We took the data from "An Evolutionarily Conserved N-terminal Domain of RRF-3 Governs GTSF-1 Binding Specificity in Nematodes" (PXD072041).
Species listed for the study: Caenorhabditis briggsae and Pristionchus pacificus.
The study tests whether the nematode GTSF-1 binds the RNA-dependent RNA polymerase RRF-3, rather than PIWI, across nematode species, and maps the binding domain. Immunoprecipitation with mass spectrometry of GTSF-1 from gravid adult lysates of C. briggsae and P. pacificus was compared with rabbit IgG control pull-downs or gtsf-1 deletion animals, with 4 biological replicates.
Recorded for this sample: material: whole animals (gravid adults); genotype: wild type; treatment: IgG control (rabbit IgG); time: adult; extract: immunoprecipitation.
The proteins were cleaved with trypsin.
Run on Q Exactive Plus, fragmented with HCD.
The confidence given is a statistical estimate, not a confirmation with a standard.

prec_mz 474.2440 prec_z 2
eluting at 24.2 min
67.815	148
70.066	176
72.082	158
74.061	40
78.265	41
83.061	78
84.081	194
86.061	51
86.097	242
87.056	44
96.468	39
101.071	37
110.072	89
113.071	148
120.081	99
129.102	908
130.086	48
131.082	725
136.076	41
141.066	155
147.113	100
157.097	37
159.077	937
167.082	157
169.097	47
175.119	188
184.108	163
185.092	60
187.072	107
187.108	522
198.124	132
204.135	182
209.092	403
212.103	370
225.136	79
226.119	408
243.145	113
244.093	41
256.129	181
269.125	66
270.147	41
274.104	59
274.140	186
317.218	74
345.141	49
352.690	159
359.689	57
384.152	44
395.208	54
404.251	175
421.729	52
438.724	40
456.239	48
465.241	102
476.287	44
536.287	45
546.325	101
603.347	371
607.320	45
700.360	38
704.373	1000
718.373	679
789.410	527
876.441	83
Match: ASAN[Deamidated]GAASLGK
Probability: 99%
Mods: deamidation on N4; Elemental formula: C38H66N12O16; Error: +1.6 ppm; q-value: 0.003; Precursor neutral mass: 946.473 Da
Peak annotations:
b(2): 159.077
y(1)-H2O: 129.102
a(2): 131.082
y(8): 718.373
y(9): 789.410
y(2)-NH3: 187.108
y(7): 603.347
b(3)-H2O: 212.103
imm. L/I: 86.097
imm. K-NH3: 84.081
y(2): 204.135
y(4): 404.251
b(2)-H2O: 141.066
int(AN[Deamidated]): 187.072
parent-H2O++: 465.241
y(6): 546.325
y(1): 147.113
y(10): 876.441
y(3): 317.218
int(SAN[Deamidated]): 274.104
y(8)++: 359.689
y(9)++: 395.208
b(4): 345.141
y(1)-NH3: 130.086
b(5)-H2O: 384.152
int(AN[Deamidated]G): 244.093
y(10)++: 438.724
y(8)-H2O: 700.360